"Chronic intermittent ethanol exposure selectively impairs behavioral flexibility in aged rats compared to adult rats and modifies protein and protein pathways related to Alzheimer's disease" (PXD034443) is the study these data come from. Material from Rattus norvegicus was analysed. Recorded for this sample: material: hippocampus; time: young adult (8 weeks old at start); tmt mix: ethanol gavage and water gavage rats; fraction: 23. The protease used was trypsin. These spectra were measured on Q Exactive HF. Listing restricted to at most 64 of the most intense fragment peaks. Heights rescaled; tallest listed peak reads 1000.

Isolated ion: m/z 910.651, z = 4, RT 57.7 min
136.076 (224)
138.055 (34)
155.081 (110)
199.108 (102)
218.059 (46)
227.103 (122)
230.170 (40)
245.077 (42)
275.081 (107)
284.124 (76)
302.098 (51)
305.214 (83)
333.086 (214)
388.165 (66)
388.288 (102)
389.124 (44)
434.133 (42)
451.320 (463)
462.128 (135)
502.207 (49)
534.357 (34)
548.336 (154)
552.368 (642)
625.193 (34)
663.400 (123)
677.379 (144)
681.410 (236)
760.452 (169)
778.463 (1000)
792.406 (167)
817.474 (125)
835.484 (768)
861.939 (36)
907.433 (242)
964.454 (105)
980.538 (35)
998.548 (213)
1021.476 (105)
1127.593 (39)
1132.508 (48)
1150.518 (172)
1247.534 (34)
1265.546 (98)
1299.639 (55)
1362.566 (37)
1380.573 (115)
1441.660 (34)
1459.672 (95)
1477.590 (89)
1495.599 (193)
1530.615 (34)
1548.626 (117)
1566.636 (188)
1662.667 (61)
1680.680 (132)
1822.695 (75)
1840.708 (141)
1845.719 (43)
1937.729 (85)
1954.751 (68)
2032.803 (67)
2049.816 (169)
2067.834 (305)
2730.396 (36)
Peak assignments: 136.076 (imm Y), 155.081 (int(GP)), 199.108 (int(PE-CO)), 218.059 (int(C(cam)G)), 227.103 (int(PE)), 245.077 (int(ED)), 275.081 (int(NC(cam))), 284.124 (int(GPE)), 302.098 (int(GED)), 305.214 (whole tag), 333.086 (int(C(cam)GD)), 388.165 (int(C(cam)NL)), 389.124 (int(NC(cam)N)), 451.320 (y1), 462.128 (int(C(cam)GDE)), 502.207 (int(NC(cam)NL)), 534.357 (y2-H2O), 548.336 (b2), 552.368 (y2), 663.400 (y3-H2O), 677.379 (b3), 681.410 (y3), 760.452 (y4-H2O), 778.463 (y4), 792.406 (b4), 817.474 (y5-H2O), 835.484 (y5), 907.433 (b5), 964.454 (b6), 980.538 (y6-H2O), 998.548 (y6), 1021.476 (b7), 1127.593 (y7), 1132.508 (b8-H2O), 1150.518 (b8), 1247.534 (b9-H2O), 1265.546 (b9), 1299.639 (y9), 1362.566 (b10-H2O), 1380.573 (b10), 1441.660 (y10-H2O), 1459.672 (y10), 1477.590 (b11-H2O), 1495.599 (b11), 1548.626 (b12-H2O), 1566.636 (b12), 1662.667 (b13-H2O), 1680.680 (b13), 1822.695 (b14-H2O), 1840.708 (b14), 1937.729 (b15-NH3), 1954.751 (b15), 2049.816 (b16-H2O), 2067.834 (b16)
Proposed peptide: DK(tmtpro)EDDGGEDDDANC(cam)NLIC(cam)GDEYGPETK(tmtpro)
Probability correct: 95%
Mods: a TMTpro tag on K2, carbamidomethylation on C14, carbamidomethylation on C18 and a TMTpro tag on K27
Chemical formula: C135[13C]14H229N35[15N]4O62S2
Intensity explained: 95%
Backbone bonds with an ion: 24 of 26
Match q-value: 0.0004
Source protein: ATP-dependent RNA helicase A (Dhx9, A0A8I6ABZ7)
Residues: 598-624
Precursor neutral mass: 3638.575 Da